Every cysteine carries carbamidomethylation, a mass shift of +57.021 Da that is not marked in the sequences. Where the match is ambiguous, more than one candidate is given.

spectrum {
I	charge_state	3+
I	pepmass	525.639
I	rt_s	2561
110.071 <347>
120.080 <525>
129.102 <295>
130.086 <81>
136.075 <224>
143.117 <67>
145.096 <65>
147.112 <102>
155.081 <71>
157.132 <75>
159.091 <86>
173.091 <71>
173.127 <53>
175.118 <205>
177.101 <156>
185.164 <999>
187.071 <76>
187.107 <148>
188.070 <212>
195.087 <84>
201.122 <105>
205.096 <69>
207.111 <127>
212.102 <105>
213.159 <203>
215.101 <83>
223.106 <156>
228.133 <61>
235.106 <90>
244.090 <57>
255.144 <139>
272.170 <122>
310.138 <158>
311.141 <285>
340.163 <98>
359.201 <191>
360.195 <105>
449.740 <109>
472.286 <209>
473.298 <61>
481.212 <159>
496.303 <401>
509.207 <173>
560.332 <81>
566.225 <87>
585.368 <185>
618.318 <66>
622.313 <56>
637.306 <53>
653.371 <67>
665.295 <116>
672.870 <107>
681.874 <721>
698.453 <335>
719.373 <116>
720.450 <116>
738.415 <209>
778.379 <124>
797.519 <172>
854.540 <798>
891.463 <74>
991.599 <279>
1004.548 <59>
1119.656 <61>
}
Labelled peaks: 110.071 imm. H | 173.127 LS-CO internal | 175.118 y1 | 185.164 a2 | 187.071 GE internal | 195.087 HG internal | 201.122 LS internal | 213.159 b2 | 228.133 y4-NH3++ | 244.090 GGE internal | 255.144 y2-NH3 | 272.170 y2 | 359.201 y3 | 472.286 y4 | 496.303 y9++ | 560.332 y11++ | 585.368 y5 | 672.870 y14-H2O++ | 681.874 y14++ | 698.453 y6 | 738.415 y15++ | 778.379 b9 | 797.519 y7 | 854.540 y8 | 991.599 y9 | 1119.656 y11
Call: VLGGEGAHGVLILSPR (confident, 99%)
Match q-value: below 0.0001
Protein's organism: Phaeodactylum tricornutum
Observed mass: 1573.895 Da
Stretches of unproven order: G3-E5, G6-A7

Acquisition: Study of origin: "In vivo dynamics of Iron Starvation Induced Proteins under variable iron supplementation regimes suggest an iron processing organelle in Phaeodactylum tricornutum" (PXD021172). Origin (species): Phaeodactylum tricornutum. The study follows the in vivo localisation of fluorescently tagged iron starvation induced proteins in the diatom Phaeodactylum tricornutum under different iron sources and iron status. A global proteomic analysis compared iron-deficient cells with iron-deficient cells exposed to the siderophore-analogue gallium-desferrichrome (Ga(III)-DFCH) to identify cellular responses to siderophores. Recorded for this sample: material: cells. The digestion used trypsin. The measurements were made on Q Exactive Plus.